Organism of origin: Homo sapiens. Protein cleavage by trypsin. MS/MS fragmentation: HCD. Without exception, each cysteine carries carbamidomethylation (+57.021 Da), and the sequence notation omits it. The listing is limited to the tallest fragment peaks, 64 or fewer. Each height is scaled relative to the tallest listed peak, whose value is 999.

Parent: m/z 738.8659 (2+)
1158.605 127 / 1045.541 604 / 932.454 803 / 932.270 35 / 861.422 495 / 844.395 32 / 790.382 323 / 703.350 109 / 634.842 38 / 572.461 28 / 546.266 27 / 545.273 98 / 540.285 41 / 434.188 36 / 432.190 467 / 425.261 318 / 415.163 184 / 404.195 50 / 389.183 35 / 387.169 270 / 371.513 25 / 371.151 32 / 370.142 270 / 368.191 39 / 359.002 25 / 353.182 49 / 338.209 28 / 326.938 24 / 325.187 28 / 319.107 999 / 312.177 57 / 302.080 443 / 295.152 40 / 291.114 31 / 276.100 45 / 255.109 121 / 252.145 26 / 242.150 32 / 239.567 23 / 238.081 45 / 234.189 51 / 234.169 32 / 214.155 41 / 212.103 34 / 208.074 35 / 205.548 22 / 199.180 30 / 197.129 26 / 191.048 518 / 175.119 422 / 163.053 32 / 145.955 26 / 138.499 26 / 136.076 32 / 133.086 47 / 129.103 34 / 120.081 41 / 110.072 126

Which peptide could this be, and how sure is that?
[Carbamyl]-M[Oxidation]QLLAASYDLHR
Estimated probability: 99%
Runners-up: nothing close

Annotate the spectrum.
y(1) = 175.119 | y(2) = 312.177 | y(3) = 425.261 | y(4) = 540.285 | y(5) = 703.350 | y(6) = 790.382 | y(7) = 861.422 | y(8) = 932.454 | y(9) = 1045.541 | b(1) = 191.048 | b(2) = 319.107 | b(3) = 432.190 | b(4) = 545.273 | y(2)-NH3 = 295.152 | y(7)-NH3 = 844.395 | y(11)-H2O^2 = 634.842 | b(2)-CH4SO = 255.109 | b(2)-NH3 = 302.080 | b(3)-CH4SO = 368.191 | b(3)-NH3 = 415.163 | a(1) = 163.053 | a(2) = 291.114 | a(3) = 404.195 | internal-QL-CO = 214.155 | internal-QL = 242.150 | immonium H = 110.072 | immonium Y = 136.076

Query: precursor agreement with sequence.
Referenced to the computed m/z of 738.8668, the error is -1.3 ppm.

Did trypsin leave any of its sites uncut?
Zero missed sites.